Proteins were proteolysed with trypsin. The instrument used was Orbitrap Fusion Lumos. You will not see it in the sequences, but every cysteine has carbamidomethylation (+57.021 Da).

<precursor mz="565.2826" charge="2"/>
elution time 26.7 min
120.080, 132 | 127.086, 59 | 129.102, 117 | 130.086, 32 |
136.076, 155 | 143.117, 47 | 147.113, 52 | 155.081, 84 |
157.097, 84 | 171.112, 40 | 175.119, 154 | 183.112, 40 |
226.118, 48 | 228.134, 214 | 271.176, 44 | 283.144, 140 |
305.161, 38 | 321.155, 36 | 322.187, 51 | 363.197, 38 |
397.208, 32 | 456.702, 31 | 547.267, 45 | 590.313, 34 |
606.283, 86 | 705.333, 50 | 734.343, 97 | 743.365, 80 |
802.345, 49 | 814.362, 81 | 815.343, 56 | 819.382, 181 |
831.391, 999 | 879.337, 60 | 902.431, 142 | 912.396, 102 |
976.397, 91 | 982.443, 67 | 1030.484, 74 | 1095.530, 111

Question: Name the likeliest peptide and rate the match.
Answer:
1. VGAAPQQDTSR: high, 99%

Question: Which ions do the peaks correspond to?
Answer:
mz,ion
175.12,y1 +R
363.20,y3 +TS
606.28,y5 +QD
734.34,y6 +Q
831.39,y7 +P
902.43,y8 +A
1030.48,y10 +GA
157.10,b2 +VG
228.13,b3 +A
814.36,y7-17
129.10,a2
226.12,int. PQ

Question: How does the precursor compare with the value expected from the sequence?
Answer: From the calculated m/z, 565.2835, an error of -1.5 ppm follows.

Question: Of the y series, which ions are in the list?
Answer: y1, y3, y5, y6, y7, y8 and y10.